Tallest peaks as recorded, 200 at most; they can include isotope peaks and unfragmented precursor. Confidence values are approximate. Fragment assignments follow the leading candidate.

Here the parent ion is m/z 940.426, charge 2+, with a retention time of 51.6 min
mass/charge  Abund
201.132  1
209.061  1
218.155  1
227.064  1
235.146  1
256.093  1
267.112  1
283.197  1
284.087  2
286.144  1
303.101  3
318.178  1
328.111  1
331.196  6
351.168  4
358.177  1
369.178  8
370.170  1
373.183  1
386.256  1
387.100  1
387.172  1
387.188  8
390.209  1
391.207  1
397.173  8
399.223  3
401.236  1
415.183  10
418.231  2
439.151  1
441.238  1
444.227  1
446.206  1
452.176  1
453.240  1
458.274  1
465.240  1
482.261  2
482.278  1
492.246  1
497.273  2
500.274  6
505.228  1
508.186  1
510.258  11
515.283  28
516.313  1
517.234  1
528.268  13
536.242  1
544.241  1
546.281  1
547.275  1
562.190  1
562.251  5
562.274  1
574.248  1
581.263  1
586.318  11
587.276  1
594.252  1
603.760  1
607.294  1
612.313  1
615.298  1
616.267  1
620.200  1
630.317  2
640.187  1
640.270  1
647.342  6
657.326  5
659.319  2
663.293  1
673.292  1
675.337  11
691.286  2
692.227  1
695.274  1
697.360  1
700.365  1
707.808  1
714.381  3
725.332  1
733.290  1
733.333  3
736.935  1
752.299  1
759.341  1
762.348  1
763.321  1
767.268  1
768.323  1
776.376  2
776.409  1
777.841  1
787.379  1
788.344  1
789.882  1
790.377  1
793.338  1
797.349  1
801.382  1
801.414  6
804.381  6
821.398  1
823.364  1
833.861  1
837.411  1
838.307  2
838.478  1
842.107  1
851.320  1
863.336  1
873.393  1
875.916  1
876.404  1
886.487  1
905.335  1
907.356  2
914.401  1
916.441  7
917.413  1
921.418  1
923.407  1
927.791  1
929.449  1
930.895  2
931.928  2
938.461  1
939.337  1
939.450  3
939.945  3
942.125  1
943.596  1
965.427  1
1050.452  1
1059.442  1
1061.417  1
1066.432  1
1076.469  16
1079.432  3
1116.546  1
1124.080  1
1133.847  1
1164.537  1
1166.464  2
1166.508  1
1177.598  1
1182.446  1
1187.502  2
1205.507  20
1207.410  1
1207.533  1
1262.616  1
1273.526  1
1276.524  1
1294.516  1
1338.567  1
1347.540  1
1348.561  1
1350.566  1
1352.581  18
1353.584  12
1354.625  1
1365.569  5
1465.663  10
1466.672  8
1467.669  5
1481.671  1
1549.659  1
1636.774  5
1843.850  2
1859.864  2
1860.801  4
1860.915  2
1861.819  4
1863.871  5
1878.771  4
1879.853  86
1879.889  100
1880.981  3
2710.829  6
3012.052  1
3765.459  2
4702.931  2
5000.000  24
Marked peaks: {"227.064": "b2-H2O", "284.087": "b3-H2O", "331.196": "y3", "369.178": "internal PSPS", "387.188": "a4", "397.173": "b4-H2O", "399.223": "internal DGIL", "415.183": "b4", "418.231": "y4", "497.273": "y5-H2O", "500.274": "a5", "510.258": "b5-H2O", "515.283": "y5", "528.268": "b5", "586.318": "y6", "594.252": "y11-H2O²⁺", "647.342": "a6", "657.326": "b6-H2O", "675.337": "b6", "697.360": "y7-NH3", "714.381": "y7", "733.333": "y13²⁺", "789.882": "y14²⁺", "790.377": "y14²⁺ M+1", "801.414": "y8", "804.381": "b7", "875.916": "y16²⁺", "916.441": "y9", "931.928": "parent-NH3²⁺", "1059.442": "y10-NH3", "1061.417": "b9-H2O", "1076.469": "y10", "1079.432": "b9", "1166.464": "b10", "1187.502": "y11-H2O", "1205.507": "y11", "1276.524": "b11-H2O", "1294.516": "b11", "1347.540": "b12-H2O", "1348.561": "b12-NH3", "1352.581": "y12", "1353.584": "y12 M+1", "1365.569": "b12", "1465.663": "y13", "1466.672": "y13 M+1", "1467.669": "y13 M+2", "1549.659": "b14", "1879.853": "parent"}
Likeliest peptide: EDGILFEC[Carbamidomethyl]DSQAPSPSK 99%
Mods: carbamidomethylation on C8 | Molecular formula: C79H122N20O31S | Calculated mass: 1878.8306 Da | Bond coverage: 13 of 16

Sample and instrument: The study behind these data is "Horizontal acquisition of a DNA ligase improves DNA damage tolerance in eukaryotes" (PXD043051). Sample species: Adineta vaga. Experimental condition: material: whole animal soluble protein extract. The digestion used trypsin. MS/MS acquired on timsTOF Pro.